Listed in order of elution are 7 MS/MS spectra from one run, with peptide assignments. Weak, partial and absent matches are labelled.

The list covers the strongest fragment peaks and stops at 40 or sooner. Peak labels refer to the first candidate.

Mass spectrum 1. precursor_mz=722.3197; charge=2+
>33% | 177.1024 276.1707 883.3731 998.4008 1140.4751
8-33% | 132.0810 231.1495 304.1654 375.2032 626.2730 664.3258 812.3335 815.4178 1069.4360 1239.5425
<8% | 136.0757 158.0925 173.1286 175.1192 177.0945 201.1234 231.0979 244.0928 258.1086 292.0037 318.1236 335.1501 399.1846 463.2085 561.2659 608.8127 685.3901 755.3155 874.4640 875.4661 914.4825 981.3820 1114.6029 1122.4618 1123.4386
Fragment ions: 175.1192 is y1+, 335.1501 is y2+, 463.2085 is y3+, 626.2730 is y4+, 755.3155 is y5+, 812.3335 is y6+, 883.3731 is y7+, 998.4008 is y8+, 1069.4360 is y9+, 1140.4751 is y10+, 1239.5425 is y11+, 304.1654 is b2+, 375.2032 is b3+, 561.2659 is b5+, 158.0925 is y1-NH3+, 318.1236 is y2-NH3+, 981.3820 is y8-NH3+, 1122.4618 is y10-H2O+, 1123.4386 is y10-NH3+, 177.1024 is a1+, 276.1707 is a2+, 244.0928 is internal DAG, 258.1086 is internal AAD, 136.0757 is imm(Y)
Possible identities:
  [+57.0215]-FVAADAGEYQC[+57.0215]R (confidence 85%)
  another sequence or form (confidence 15%)
PTMs: carbamidomethylation on the N-terminus and carbamidomethylation on C11; Organism: Mus musculus; Stretches of unproven order: none

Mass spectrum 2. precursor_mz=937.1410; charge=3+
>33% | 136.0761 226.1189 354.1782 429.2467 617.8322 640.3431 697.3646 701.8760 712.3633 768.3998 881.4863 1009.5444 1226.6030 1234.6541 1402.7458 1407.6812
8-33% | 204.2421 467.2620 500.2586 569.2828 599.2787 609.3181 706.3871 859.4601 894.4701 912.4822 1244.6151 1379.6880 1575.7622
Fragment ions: 429.2467 is y4+, 640.3431 is y6+, 697.3646 is y7+, 768.3998 is y8+, 881.4863 is y9+, 1009.5444 is y10+, 1234.6541 is y12+, 617.8322 is y12++, 1402.7458 is y14+, 701.8760 is y14++, 599.2787 is b6+, 712.3633 is b7+, 912.4822 is b9+, 500.2586 is b10++, 1244.6151 is b13+, 1407.6812 is b14+, 1575.7622 is b16+, 609.3181 is y12-NH3++, 894.4701 is b9-H2O+, 1226.6030 is b13-H2O+, 1379.6880 is a14+, 226.1189 is internal PQ, 354.1782 is internal PQQ, 467.2620 is internal PQQL, 136.0761 is imm(Y)
Possible identities:
  STVSSHITVSSSAYPAPQQLAGPNPGQK (confidence 90%)
PTMs: none; Organism: Mus musculus; Stretches of unproven order: S1-H6, T8-V9, S11-A13, P15-A16, P17-Q18, P23-N24, P25-K28

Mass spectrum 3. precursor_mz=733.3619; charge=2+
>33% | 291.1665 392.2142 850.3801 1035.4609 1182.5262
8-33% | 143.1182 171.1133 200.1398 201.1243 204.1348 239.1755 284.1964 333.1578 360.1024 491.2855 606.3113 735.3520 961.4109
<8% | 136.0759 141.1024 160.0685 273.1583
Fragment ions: nothing assigned
Possible identities: no confident match

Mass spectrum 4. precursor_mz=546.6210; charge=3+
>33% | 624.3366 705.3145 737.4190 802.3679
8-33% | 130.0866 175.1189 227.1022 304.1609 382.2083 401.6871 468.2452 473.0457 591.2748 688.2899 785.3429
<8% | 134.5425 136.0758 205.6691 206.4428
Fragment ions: 175.1189 is y1+, 304.1609 is y2+, 591.2748 is y5+, 705.3145 is y6+, 802.3679 is y7+, 401.6871 is y7++, 382.2083 is b3+, 624.3366 is b5+, 737.4190 is b6+, 688.2899 is y6-NH3+, 785.3429 is y7-NH3+, 468.2452 is internal PQLE
Possible identities:
  [+57.0215]-VPQLEIVPNSAEER (confidence 75%)
  another sequence or form (confidence 25%)

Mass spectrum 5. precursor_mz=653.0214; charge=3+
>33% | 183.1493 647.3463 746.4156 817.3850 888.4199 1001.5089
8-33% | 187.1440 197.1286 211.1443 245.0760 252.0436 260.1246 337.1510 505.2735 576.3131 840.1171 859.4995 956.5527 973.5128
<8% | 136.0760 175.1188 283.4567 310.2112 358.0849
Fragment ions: 175.1188 is y1+, 505.2735 is y4+, 576.3131 is y5+, 647.3463 is y6+, 746.4156 is y7+, 859.4995 is y8+, 956.5527 is y9+, 817.3850 is b7+, 888.4199 is b8+, 1001.5089 is b9+, 973.5128 is a9+, 183.1493 is internal IP-CO, 211.1443 is internal IP, 310.2112 is internal PIV, 136.0760 is imm(Y)
Possible identities:
  GYDLRPDAIPIVAAK[+27.9949]SSR (confidence 85%)
  another sequence or form (confidence 15%)
PTMs: formylation on K15; Organism: Mus musculus; Stretches of unproven order: G1-D7, K15-S17

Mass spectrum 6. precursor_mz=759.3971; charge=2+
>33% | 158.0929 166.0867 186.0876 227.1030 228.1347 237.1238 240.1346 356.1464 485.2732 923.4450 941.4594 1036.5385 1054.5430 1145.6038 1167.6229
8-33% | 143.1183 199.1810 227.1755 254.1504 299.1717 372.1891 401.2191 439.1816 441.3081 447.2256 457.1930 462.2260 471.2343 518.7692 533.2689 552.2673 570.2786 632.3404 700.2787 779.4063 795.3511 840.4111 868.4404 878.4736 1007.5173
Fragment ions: 166.0867 is y1+, 237.1238 is y2+, 485.2732 is b5+, 840.4111 is b8+, 941.4594 is b9+, 471.2343 is b9++, 1054.5430 is b10+, 1167.6229 is b11+, 447.2256 is y4-NH3+, 923.4450 is b9-H2O+, 462.2260 is b9-H2O++, 1036.5385 is b10-H2O+, 518.7692 is b10-H2O++, 632.3404 is b12-H2O++, 158.0929 is internal NA-CO, 186.0876 is internal NA, 199.1810 is internal IL-CO, 227.1030 is internal PE, 227.1755 is internal IL, 228.1347 is internal LN, 299.1717 is internal LNA, 356.1464 is internal PEE, 372.1891 is internal KGAD, 457.1930 is internal PEET, 570.2786 is internal PEETI
Possible identities:
  LKGADPEETILNAF (confidence 99%)
PTMs: none; Organism: Mus musculus; Stretches of unproven order: L1-D5, P6-E8

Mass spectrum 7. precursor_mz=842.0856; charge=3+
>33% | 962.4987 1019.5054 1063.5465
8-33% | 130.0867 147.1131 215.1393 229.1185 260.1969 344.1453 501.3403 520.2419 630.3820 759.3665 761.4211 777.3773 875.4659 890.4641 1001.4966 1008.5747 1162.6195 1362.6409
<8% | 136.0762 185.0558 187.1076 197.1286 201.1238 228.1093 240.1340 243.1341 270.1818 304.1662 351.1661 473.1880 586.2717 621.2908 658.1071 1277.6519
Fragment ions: 147.1131 is y1+, 260.1969 is y2+, 501.3403 is y4+, 630.3820 is y5+, 761.4211 is y6+, 875.4659 is y7+, 962.4987 is y8+, 1063.5465 is y9+, 1162.6195 is y10+, 1277.6519 is y11+, 621.2908 is b5+, 777.3773 is b6+, 890.4641 is b7+, 1019.5054 is b8+, 1362.6409 is b11+, 130.0867 is y1-NH3+, 240.1340 is b2-H2O+, 759.3665 is b6-H2O+, 1001.4966 is b8-H2O+, 201.1238 is internal VT, 215.1393 is internal LE-CO, 229.1185 is internal LD, 243.1341 is internal LE, 270.1818 is internal K[+27.9949]L, 304.1662 is internal FK[+27.9949], 344.1453 is internal LDD, 473.1880 is internal ELDD, 520.2419 is internal SEFK[+27.9949]
Possible identities:
  EKSEFK[+27.9949]LELDDVTSNMEQIIK (confidence 90%)
PTMs: formylation on K6; Stretches of unproven order: E1-F5, L9-D10, Q18-I19

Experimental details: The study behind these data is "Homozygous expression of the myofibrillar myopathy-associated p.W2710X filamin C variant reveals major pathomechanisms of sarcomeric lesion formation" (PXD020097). organism=Mus musculus. Sample details: material: soleus muscle fiber sarcoplasm, laser-microdissected; extract: tryptic digest. Protein digestion was performed with trypsin. Note that the instrument was Q Exactive.